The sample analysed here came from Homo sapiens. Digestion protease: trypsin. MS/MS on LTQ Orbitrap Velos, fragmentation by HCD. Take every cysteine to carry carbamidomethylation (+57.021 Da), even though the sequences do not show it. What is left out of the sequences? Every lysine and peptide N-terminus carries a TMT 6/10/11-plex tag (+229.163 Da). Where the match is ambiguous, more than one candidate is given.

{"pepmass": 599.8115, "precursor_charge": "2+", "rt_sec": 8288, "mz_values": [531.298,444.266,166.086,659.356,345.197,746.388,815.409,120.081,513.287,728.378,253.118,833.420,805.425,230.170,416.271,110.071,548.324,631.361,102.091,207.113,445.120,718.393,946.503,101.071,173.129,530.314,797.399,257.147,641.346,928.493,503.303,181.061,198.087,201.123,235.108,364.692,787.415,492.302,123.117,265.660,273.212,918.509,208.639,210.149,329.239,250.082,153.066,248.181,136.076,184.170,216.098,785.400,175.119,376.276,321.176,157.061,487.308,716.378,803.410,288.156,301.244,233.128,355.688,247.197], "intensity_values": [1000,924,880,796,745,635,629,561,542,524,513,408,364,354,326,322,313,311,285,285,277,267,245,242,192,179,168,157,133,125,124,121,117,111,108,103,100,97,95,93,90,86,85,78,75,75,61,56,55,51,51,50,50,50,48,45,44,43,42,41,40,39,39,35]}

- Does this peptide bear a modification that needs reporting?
  No.

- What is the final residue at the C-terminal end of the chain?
  F, phenylalanine.

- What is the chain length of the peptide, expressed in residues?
  9 residues.

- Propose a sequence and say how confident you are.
  1. DVSQSSISF: confident

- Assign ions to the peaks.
  101.07: immonium Q, 120.08: immonium F, 166.09: y1, 173.13: int SI-CO, 198.09: int SQ-H2O, 201.12: int SI, 216.10: int SQ, 230.17: whole tag, 235.11: y2-H2O, 253.12: y2, 288.16: int SSI, 345.20: b1, 416.27: a2, 444.27: b2, 503.30: a3, 513.29: b3-H2O, 531.30: b3, 631.36: a4, 641.35: b4-H2O, 659.36: b4, 718.39: a5, 728.38: b5-H2O, 746.39: b5, 805.43: a6, 815.41: b6-H2O, 833.42: b6, 918.51: a7, 928.49: b7-H2O, 946.50: b7

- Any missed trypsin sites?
  It has none.

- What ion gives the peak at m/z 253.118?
  The peak at m/z 253.118 is y2: the last 2 residues (SF), charge 1+.

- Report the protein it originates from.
  Semenogelin-2 (SEMG2, Q02383), residues 488 to 496.